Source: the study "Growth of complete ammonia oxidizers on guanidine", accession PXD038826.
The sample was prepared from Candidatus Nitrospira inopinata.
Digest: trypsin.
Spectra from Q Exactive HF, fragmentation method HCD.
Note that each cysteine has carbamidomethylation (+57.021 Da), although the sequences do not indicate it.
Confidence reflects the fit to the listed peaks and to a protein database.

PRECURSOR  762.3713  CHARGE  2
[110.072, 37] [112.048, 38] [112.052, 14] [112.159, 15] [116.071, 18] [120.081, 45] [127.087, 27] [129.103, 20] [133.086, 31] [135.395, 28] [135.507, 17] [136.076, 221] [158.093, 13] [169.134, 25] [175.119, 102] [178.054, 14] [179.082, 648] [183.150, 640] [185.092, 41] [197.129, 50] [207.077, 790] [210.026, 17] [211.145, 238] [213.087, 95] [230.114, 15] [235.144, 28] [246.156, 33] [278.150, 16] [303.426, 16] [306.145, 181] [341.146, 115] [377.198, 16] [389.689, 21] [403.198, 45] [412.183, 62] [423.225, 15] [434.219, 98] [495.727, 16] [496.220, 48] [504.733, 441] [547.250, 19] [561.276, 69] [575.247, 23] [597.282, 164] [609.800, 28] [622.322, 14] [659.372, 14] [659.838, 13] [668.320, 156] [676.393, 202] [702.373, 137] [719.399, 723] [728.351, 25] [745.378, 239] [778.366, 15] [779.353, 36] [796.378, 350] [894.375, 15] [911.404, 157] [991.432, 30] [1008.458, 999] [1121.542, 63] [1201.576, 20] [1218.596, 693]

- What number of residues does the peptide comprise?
  Length: 13 residues.

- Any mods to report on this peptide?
  Yes, it carries carbamylation on the N-terminus.

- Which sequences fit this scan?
    (carb)-YVPLPDQAYGMAR, probability 90%

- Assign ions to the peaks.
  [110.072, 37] [?] [112.048, 38] [?] [112.052, 14] [?] [112.159, 15] [?] [116.071, 18] [?] [120.081, 45] [?] [127.087, 27] [?] [129.103, 20] [?] [133.086, 31] [?] [135.395, 28] [?] [135.507, 17] [?] [136.076, 221] [immonium Y] [158.093, 13] [y1-NH3] [169.134, 25] [int VP-CO] [175.119, 102] [y1] [178.054, 14] [?] [179.082, 648] [a1] [183.150, 640] [int PL-CO] [185.092, 41] [int PD-CO] [197.129, 50] [int VP] [207.077, 790] [b1] [210.026, 17] [?] [211.145, 238] [int PL] [213.087, 95] [int PD] [230.114, 15] [?] [235.144, 28] [?] [246.156, 33] [y2] [278.150, 16] [a2] [303.426, 16] [?] [306.145, 181] [b2] [341.146, 115] [int PDQ] [377.198, 16] [y3] [389.689, 21] [?] [403.198, 45] [b3] [412.183, 62] [int PDQA] [423.225, 15] [int PLPD] [434.219, 98] [y4] [495.727, 16] [y9-H2O^2] [496.220, 48] [y9-NH3^2] [504.733, 441] [y9^2] [547.250, 19] [?] [561.276, 69] [y10^2] [575.247, 23] [int PDQAY] [597.282, 164] [y5] [609.800, 28] [y11^2] [622.322, 14] [int PLPDQA] [659.372, 14] [?] [659.838, 13] [?] [668.320, 156] [y6] [676.393, 202] [?] [702.373, 137] [?] [719.399, 723] [?] [728.351, 25] [?] [745.378, 239] [?] [778.366, 15] [?] [779.353, 36] [y7-NH3] [796.378, 350] [y7] [894.375, 15] [y8-NH3] [911.404, 157] [y8] [991.432, 30] [y9-NH3] [1008.458, 999] [y9] [1121.542, 63] [y10] [1201.576, 20] [y11-NH3] [1218.596, 693] [y11]

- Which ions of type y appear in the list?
  y1, y2, y3, y4, y5, y6, y7, y8, y9, y10 and y11.

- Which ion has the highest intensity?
  The m/z 1008.458 peak is y9, meaning the last 9 residues (PDQAYGMAR), charge 1+.

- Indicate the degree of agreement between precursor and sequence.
  Using the theoretical m/z of 762.3692, one obtains an error of +2.8 ppm.